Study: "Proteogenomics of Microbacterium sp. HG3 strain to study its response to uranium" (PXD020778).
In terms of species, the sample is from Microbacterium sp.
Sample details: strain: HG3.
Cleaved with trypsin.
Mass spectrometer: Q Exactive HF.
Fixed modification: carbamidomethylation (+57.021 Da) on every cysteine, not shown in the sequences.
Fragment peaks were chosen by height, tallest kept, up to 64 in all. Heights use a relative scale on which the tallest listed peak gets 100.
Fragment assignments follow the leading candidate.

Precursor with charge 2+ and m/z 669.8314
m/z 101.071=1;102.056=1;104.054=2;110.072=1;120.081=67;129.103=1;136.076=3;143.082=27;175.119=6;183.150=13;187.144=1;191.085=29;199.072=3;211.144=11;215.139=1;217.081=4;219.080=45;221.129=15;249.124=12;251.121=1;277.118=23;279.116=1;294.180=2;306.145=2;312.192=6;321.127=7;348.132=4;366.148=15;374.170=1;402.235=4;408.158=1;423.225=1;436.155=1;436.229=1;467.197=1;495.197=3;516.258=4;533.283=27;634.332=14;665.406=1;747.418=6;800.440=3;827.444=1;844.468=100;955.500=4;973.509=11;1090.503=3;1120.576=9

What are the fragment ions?
175.12 y(1) +R; 436.23 y(4) +GGF; 533.28 y(5) +P; 634.33 y(6) +T; 747.42 y(7) +I; 844.47 y(8) +P; 973.51 y(9) +E; 1120.58 y(10) +F; 219.08 b(2) +SM; 366.15 b(3) +F; 516.26 y(5)-NH3; 827.44 y(8)-NH3; 955.50 y(9)-H2O; 191.09 a(2); 183.15 internal PI-CO; 187.14 internal IT-CO; 211.14 internal PI; 215.14 internal IT; 249.12 internal FE-CO; 251.12 internal MF-CO; 277.12 internal FE; 279.12 internal MF; 294.18 internal PIT-H2O; 312.19 internal PIT; 374.17 internal FEP; 408.16 internal MFE; 102.06 immonium E; 104.05 immonium M; 120.08 immonium F

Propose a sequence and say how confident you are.
SMFEPITPGGFR (99%)

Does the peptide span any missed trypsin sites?
Zero missed sites.

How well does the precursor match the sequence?
Theory gives m/z 669.8292; the error is then +3.3 ppm.

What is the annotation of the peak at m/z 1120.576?
The ion observed at m/z 1120.576 is y(10). It represents the last 10 residues (FEPITPGGFR), charge 1+.